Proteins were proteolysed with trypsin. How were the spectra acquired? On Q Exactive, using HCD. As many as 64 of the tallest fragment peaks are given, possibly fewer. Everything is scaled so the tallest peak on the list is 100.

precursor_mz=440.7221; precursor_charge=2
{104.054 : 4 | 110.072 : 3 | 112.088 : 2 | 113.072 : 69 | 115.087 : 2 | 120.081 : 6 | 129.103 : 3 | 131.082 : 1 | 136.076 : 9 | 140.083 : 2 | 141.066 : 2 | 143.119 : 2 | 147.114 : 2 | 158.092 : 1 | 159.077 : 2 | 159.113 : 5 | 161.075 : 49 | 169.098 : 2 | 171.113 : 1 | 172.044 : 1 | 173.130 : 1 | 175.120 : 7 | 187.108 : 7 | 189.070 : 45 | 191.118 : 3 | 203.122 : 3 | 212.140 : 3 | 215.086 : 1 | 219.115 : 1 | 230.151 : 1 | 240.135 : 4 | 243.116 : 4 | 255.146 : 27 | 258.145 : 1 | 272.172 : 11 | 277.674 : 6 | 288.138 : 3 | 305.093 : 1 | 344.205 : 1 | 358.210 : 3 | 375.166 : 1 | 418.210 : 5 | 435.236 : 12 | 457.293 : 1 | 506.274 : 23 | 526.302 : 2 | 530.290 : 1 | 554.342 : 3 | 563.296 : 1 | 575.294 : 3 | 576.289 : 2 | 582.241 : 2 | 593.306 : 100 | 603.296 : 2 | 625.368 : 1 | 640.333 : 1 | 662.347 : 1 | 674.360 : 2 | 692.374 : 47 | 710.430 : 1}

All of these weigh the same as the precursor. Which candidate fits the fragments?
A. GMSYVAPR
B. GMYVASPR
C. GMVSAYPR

GMVSAYPR, labeled C.

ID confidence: confident
What each peak is: 175.120: y1 +R, 272.172: y2 +P, 435.236: y3 +Y, 506.274: y4 +A, 593.306: y5 +S, 692.374: y6 +V, 189.070: b2 +GM, 288.138: b3 +V, 375.166: b4 +S, 158.092: y1-NH3, 255.146: y2-NH3, 418.210: y3-NH3, 575.294: y5-H2O, 674.360: y6-H2O, 161.075: a2, 131.082: int SA-CO, 141.066: int SA-H2O, 159.077: int SA, 159.113: int VS-CO, 169.098: int VS-H2O, 187.108: int VS, 240.135: int VSA-H2O, 258.145: int VSA, 104.054: imm. M, 112.088: imm. R-NH3, 136.076: imm. Y